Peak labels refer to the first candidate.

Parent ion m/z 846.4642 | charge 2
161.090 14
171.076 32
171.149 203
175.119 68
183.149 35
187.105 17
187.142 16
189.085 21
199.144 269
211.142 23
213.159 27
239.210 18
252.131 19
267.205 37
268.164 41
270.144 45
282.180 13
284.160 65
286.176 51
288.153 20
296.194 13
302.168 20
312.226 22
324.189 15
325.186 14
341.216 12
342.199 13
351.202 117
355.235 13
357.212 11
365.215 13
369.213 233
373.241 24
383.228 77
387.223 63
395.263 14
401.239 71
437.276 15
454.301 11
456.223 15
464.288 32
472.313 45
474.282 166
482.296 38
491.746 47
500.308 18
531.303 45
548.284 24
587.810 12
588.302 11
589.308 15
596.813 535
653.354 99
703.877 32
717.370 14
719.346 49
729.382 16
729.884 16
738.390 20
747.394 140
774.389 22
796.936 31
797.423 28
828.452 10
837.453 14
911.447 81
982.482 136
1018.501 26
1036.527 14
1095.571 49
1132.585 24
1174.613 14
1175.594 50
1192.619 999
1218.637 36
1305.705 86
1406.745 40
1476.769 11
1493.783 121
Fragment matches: y1 (175.12), y3 (474.28), y4 (589.31), y5 (717.37), y6 (911.45), y7 (982.48), y7^2 (491.75), y8 (1095.57), y8^2 (548.28), y9 (1192.62), y9^2 (596.81), y10 (1305.71), y10^2 (653.35), y11 (1406.75), y11^2 (703.88), y12 (1493.78), y12^2 (747.39), y13^2 (796.94), b2 (199.14), b3 (286.18), b4 (387.22), b5 (500.31), b11 (1218.64), y9-18 (1174.61), y9-17 (1175.59), y9-18^2 (587.81), y9-17^2 (588.30), y12-17 (1476.77), y12-18^2 (738.39), b3-18 (268.16), b4-18 (369.21), b5-18 (482.30), a2 (171.15), a5 (472.31), precursor-18^2 (837.45), internal ST-28 (161.09), internal ST-18 (171.08), internal LP-28 (183.15), internal VS (187.11), internal ST (189.09), internal LP (211.14), internal VST-18 (270.14), internal PIA (282.18), internal STL-18 (284.16), internal VST (288.15), internal STL (302.17), internal LPIA (395.26), internal VSTL (401.24), internal PIAH(cam)QD (719.35)
Putative peptide: VVSTLPIAH(cam)QDWLR (70%) / something else (30%)
Measured neutral mass: 1690.914 Da

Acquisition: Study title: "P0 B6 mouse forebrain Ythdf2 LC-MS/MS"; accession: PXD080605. Sample details: organism: Mus musculus; strain: C57BL/6; material: forebrain; time: postnatal day 0; genotype: wild type; treatment: IgG control pull-down; extract: co-immunoprecipitation, in-gel digest. The protease used was trypsin. For these measurements the instrument was Q Exactive Plus and fragmentation was done by HCD.